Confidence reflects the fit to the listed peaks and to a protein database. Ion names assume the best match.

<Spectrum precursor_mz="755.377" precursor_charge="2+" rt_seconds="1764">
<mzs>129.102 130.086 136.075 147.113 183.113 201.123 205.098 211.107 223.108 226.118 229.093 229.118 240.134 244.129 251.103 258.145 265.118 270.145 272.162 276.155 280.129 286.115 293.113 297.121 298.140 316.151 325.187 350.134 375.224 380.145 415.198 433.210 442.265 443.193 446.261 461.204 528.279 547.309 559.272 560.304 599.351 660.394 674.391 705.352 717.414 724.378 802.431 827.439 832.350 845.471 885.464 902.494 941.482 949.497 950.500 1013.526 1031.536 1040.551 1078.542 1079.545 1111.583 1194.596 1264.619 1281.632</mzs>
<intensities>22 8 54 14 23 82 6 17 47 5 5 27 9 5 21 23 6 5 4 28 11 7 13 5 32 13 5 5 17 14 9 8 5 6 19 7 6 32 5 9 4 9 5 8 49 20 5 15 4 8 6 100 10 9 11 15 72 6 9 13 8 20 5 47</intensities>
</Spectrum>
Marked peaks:
ion	m/z
y1	147.113
y2	276.155
y3	375.224
y4	446.261
y5	547.309
y6	660.394
y7	717.414
y8	845.471
y9	902.494
y10	1031.536
y11	1194.596
y12	1281.632
b2	229.118
b3	316.151
y1-H2O	129.102
y1-NH3	130.086
y2-H2O	258.145
y9-NH3	885.464
y10-H2O	1013.526
b2-H2O	211.107
b3-H2O	298.140
b4-H2O	461.204
b8-H2O	832.350
a2	201.123
int(SY-CO)	223.108
int(SY)	251.103
int(YE-CO)	265.118
int(GLT)	272.162
int(YE)	293.113
int(YEG)	350.134
int(SYE)	380.145
imm(Y)	136.075
Proposed peptide: EVSYEGQGLTAVEK, 99%
Chemical formula: C65H104N16O25; Theoretical neutral mass: 1508.7359 Da; Explained intensity: 76%; Cleavages seen: 12 of 13; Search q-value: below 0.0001; Source protein: Aconitase (Fjoh_1951, A5FII7); Location: 397-410; Taxon: Flavobacterium johnsoniae; Precursor neutral mass: 1508.739 Da; Order not fixed by the main ion series: E1-V2
Another precursor seems to contribute: NNGLAVNPAVNDVGR/2 at m/z 755.39, with b2 229.093, b3 286.115, y8 827.439, y9 941.482, b10 950.500, y10 1040.551, y11 1111.583

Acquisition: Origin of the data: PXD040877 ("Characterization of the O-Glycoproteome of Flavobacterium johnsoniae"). Sample organism: Flavobacterium johnsoniae UW101. Conditions of this sample: strain: UW101; extract: SDS-PAGE gel bands, trypsin digest. Enzymatic digestion was performed using trypsin. What were the spectra measured on? Orbitrap Fusion Lumos.